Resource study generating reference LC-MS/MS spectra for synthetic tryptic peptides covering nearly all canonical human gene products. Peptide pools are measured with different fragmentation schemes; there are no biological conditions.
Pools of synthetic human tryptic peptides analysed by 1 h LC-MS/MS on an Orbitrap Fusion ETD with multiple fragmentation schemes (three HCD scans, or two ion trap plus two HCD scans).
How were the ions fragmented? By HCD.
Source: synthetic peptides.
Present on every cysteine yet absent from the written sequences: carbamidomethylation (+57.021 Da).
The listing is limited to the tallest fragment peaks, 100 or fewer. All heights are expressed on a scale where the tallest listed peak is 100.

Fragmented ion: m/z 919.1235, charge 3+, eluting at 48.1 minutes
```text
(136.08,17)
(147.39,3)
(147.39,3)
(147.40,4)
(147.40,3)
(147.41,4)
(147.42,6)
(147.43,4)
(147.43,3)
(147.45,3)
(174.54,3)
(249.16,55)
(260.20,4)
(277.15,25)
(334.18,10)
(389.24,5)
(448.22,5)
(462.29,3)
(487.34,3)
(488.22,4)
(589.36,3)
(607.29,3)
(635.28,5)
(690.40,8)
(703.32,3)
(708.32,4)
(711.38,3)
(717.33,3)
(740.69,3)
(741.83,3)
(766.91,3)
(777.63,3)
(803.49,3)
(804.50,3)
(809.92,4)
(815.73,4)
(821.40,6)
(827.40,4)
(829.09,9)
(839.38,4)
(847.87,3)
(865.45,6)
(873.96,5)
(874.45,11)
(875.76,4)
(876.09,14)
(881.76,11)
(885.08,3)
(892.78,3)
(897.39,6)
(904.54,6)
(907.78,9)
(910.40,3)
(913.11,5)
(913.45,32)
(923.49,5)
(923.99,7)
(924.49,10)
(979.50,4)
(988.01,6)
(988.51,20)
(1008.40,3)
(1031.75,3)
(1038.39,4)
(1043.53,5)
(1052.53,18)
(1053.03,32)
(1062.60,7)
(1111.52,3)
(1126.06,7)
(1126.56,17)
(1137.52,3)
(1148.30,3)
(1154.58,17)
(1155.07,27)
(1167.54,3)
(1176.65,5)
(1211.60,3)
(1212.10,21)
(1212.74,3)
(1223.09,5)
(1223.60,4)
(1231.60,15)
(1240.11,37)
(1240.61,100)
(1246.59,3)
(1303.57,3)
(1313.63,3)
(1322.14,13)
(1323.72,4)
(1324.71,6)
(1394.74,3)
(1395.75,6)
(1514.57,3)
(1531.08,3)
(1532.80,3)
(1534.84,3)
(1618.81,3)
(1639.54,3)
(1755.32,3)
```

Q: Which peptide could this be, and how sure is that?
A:
1. LYGNGFEEVQSHAFNGTTLTSLELK	0.99

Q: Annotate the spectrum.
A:
- y2, 260.20
- y3, 389.24
- y5, 589.36
- y6, 690.40
- y7, 803.49
- y8, 904.54
- y10, 1062.60
- y11, 1176.65
- y12, 1323.72
- y13, 1394.74
- y15++, 809.92
- y16++, 873.96
- y17++, 923.49
- y18++, 988.01
- y19++, 1052.53
- y20++, 1126.06
- y21++, 1154.58
- y22++, 1211.60
- y23++, 1240.11
- b2, 277.15
- b3, 334.18
- b4, 448.22
- b8, 910.40
- b10, 1137.52
- y16-NH3++, 865.45
- y18-NH3++, 979.50
- y19-H2O++, 1043.53
- y23-NH3++, 1231.60
- b5-NH3, 488.22
- b6-NH3, 635.28
- b13-NH3++, 708.32
- a2, 249.16
- precursor-H2O+++, 913.11
- precursor-NH3+++, 913.45
- immonium Y, 136.08
- y7 isotope, 804.50
- y17++ isotope, 923.99
- y17++ 2nd isotope, 924.49
- y19++ isotope, 1053.03
- y20++ isotope, 1126.56
- y21++ isotope, 1155.07
- y23++ isotope, 1240.61

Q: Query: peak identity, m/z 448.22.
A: The ion b4 gives the peak at m/z 448.22; it corresponds to the first 4 residues (LYGN), charge 1+.

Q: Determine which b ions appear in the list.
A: b2, b3, b4, b8 and b10.

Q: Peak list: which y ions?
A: y2, y3, y5, y6, y7, y8, y10, y11, y12, y13, y15, y16, y17, y18, y19, y20, y21, y22 and y23.

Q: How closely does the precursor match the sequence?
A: The deviation from the calculated m/z of 919.1240 is -0.5 ppm.